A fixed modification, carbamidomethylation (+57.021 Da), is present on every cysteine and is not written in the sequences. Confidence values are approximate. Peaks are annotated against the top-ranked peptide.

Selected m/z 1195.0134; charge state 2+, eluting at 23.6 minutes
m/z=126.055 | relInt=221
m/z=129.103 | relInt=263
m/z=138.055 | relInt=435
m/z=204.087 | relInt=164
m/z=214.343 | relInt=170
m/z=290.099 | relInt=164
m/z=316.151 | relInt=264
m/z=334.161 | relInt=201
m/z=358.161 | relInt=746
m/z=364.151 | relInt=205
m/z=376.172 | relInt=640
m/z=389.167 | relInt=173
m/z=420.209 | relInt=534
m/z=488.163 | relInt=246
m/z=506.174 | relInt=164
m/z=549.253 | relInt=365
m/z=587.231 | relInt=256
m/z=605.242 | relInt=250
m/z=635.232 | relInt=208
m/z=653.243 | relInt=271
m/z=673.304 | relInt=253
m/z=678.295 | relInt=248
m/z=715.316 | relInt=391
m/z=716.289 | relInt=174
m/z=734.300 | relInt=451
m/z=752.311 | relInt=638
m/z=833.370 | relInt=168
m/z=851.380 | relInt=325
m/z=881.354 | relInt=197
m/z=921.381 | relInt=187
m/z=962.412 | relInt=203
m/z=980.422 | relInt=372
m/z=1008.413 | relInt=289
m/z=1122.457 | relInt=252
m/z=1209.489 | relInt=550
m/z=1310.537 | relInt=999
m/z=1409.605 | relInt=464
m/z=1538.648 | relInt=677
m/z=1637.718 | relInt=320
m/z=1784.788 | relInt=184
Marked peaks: 290.099 = internal SSD, 364.151 = internal SEF, 389.167 = b4, 420.209 = y4, 549.253 = y5, 587.231 = b6-H2O, 605.242 = b6, 678.295 = y6, 734.300 = b7-H2O, 752.311 = b7, 833.370 = b8-H2O, 851.380 = b8, 921.381 = y8, 962.412 = b9-H2O, 980.422 = b9, 1008.413 = y9, 1122.457 = y10, 1209.489 = y11, 1310.537 = y12, 1409.605 = y13, 1538.648 = y14, 1637.718 = y15, 1784.788 = y16
Candidate: VSSDSEFVEVTSNSNEEEKSGE
Posterior probability: 99%
Mods: none
Precursor mass error: +1.4 ppm
Share of listed intensity explained: 62%
Cleavages seen: 13 of 21
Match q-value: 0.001
Taxon: Legionella pneumophila
Observed mass: 2388.012 Da

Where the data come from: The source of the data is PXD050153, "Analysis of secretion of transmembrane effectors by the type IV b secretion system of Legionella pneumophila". Species sampled: Legionella pneumophila. The enzyme used for digestion was trypsin. Setup: Q Exactive, HCD.